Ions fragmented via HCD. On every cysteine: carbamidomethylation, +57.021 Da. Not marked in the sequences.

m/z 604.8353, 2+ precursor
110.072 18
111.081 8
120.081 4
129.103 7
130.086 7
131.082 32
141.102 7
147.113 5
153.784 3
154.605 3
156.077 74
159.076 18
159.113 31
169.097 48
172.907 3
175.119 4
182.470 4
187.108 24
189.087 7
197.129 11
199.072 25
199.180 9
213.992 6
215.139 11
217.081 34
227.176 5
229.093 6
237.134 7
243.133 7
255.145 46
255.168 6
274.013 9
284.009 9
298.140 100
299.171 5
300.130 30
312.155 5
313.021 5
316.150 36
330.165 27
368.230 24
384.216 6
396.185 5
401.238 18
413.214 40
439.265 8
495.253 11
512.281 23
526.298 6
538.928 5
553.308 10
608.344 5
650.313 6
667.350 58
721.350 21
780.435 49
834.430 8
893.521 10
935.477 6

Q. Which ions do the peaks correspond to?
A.
ion	m/z
Imm-H	110.072
y1	156.077
a2	159.113
b2-H2O	169.097
b2	187.108
internal-SE-CO	189.087
internal-SE-H2O	199.072
internal-II-CO	199.180
internal-EI-CO	215.139
internal-SE	217.081
internal-II	227.176
internal-NN	229.093
y2-H2O	237.134
internal-EI	243.133
y2	255.145
b3-H2O	298.140
internal-NAI	299.171
internal-NNA	300.130
internal-SEI-H2O	312.155
b3	316.150
internal-SEI	330.165
y3	368.230
internal-INNA	413.214
y4	439.265
y5	553.308
y6	667.350
y7	780.435
y8	893.521

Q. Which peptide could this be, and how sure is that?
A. VSEIINNAIVH
P(correct): 99%
Alternative assignments: none